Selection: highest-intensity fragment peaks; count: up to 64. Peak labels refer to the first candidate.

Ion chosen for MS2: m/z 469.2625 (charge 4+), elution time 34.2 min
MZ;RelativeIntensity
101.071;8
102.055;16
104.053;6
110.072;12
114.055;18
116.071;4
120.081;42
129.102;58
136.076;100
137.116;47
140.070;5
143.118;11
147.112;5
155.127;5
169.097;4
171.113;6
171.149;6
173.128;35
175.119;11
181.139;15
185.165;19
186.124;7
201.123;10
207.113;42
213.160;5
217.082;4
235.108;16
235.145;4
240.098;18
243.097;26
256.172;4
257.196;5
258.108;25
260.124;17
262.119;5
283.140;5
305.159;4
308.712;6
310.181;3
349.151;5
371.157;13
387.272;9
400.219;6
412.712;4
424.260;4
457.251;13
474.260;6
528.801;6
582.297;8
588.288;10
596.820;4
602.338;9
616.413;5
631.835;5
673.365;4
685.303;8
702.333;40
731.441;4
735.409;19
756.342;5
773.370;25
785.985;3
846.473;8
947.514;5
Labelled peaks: 175.119 y1 +R, 387.272 y3 +VL, 616.413 y5 +TK, 308.712 y5²⁺, 731.441 y6 +D, 846.473 y7 +N[Deamidated], 947.514 y8 +T, 474.260 y8²⁺, 582.297 y10²⁺ +SE, 631.835 y11²⁺ +V, 213.160 b2 +IV, 185.165 a2, 102.055 E immonium
Best match: IVDGKVVSETN[Deamidated]DTKVLR
Confidence: 0.90
Mods: deamidation on N11 | Elemental formula: C80H140N22O29 | Calculated mass: 1873.0157 Da | Precursor error: +2.8 ppm | Intensity explained: 12% | Backbone bonds with an ion: 9 of 16 | Protein: Keratin, type I cytoskeletal 18 (KRT18, P05783) | Location: 413-429 | Organism: Homo sapiens | Order taken from the database: I1-V2, D3-V6, S8-E9, T13-K14, V15-L16

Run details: Organism: Homo sapiens. Sample conditions: strain: MCF-7; material: cell lysate; method: SILAC, Q Exactive; silac pair: MCF-7 vs MCF-7 control. Protease: trypsin. The technique used to fragment the peptides was HCD.